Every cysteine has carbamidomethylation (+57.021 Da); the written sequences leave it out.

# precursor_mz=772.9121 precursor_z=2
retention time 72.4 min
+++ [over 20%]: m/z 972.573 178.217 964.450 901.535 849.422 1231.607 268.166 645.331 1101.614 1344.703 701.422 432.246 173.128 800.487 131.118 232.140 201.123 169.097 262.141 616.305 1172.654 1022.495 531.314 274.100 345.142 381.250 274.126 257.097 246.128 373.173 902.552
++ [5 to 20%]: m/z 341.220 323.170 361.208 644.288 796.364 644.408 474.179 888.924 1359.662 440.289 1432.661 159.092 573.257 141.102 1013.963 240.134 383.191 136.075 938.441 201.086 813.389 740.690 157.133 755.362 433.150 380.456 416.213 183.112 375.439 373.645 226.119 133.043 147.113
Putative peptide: VTGDAEATVGLVAVDK (confident)
Mods: none; Calculated mass: 1543.8094 Da; Precursor mass error: +0.2 ppm
Explained peaks: 147.113 (y1) | 262.141 (y2) | 361.208 (y3) | 432.246 (y4) | 531.314 (y5) | 644.408 (y6) | 701.422 (y7) | 800.487 (y8) | 901.535 (y9) | 972.573 (y10) | 1101.614 (y11) | 1172.654 (y12) | 1344.703 (y14) | 201.123 (b2) | 373.173 (b4) | 573.257 (b6) | 644.288 (b7) | 183.112 (b2-H2O) | 240.134 (b3-H2O) | 173.128 (a2) | 341.220 (int GLVA) | 345.142 (int TGDA)

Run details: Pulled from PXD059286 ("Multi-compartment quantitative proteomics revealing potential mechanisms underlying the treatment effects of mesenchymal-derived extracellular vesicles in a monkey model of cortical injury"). organism=Macaca mulatta. Conditions of this sample: material: depleted plasma; health: cortical injury of primary motor cortex; time: 14 days after injury (before second infusion). Enzyme: trypsin. Measured on Orbitrap Fusion Lumos (HCD).